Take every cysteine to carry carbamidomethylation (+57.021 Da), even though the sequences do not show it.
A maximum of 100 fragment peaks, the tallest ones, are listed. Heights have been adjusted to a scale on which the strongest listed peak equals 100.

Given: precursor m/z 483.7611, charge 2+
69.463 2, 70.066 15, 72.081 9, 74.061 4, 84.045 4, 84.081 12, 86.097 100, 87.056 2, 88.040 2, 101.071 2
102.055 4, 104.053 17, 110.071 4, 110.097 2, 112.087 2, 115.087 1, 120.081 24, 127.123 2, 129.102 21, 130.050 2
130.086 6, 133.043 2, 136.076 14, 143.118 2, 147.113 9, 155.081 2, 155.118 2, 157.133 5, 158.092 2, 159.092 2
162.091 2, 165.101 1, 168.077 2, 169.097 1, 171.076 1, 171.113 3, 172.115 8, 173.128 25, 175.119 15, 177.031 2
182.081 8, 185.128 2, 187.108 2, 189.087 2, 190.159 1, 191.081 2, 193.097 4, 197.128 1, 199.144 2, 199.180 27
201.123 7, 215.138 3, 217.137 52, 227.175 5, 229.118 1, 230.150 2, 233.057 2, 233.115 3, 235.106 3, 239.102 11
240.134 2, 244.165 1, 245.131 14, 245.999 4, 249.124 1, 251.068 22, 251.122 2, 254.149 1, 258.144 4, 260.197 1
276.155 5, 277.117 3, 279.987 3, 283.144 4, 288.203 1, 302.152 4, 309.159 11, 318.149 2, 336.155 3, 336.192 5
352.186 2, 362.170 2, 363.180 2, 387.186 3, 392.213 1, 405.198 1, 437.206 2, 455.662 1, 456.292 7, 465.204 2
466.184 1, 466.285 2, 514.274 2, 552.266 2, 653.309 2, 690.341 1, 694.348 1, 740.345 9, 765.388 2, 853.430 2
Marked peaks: y1 +K 147.113, y2 +E 276.155, y3 +E 405.198, y4 +F 552.266, y5 +T 653.309, y6 +S 740.345, y7 +L 853.430, b2 +LL 227.175, y1-H2O 129.102, y1-NH3 130.086, y2-H2O 258.144, y3-H2O 387.186, a2 199.180, int STF 336.155, immonium T 74.061, immonium E-H2O 84.045, immonium K-NH3 84.081, immonium L/I 86.097, immonium E 102.055, immonium F 120.081
Candidates:
#1 LLSTFEEK (99%)
Explained intensity: 40% | Bond coverage: 7 of 7 | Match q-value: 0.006 | Neutral mass: 965.508 Da | Residues whose order the peaks leave open: none

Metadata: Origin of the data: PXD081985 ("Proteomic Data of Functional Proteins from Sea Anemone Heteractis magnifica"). Experimental condition: organism: Heteractis magnifica; material: tentacle tissue. Digestion: trypsin. Which instrument and fragmentation? Q Exactive and HCD.